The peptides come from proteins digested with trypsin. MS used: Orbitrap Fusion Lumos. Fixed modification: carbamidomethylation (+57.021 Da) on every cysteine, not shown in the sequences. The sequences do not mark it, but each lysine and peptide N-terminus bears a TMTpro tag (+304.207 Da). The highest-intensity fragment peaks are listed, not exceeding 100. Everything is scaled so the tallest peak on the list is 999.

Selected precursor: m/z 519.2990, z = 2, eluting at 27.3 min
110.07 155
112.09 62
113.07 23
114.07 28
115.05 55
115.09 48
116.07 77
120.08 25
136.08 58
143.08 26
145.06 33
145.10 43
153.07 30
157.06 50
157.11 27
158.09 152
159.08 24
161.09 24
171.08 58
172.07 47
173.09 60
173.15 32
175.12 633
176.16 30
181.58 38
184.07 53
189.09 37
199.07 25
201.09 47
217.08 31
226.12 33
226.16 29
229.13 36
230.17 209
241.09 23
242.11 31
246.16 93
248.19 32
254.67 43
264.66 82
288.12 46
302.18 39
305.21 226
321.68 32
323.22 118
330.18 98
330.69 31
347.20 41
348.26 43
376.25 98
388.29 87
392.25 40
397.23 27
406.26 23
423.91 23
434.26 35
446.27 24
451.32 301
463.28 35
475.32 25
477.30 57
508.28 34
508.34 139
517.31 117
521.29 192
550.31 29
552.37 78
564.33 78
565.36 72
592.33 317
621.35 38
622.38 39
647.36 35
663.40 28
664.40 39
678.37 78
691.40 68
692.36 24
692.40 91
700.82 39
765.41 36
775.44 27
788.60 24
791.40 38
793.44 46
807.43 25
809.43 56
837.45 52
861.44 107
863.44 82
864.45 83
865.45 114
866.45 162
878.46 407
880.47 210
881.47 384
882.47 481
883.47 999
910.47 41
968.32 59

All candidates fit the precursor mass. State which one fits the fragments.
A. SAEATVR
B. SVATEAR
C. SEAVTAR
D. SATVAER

C (SEAVTAR).

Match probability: 0.99
Annotated peaks: 112.09 -> Imm-R-NH3; 157.11 -> y1-H2O; 158.09 -> y1-NH3; 175.12 -> y1; 229.13 -> y2-NH3; 246.16 -> y2; 305.21 -> cleaved tag; 330.18 -> y3-NH3; 347.20 -> y3; 392.25 -> b1; 446.27 -> y4; 517.31 -> y5; 521.29 -> b2; 564.33 -> a3; 592.33 -> b3; 663.40 -> a4; 691.40 -> b4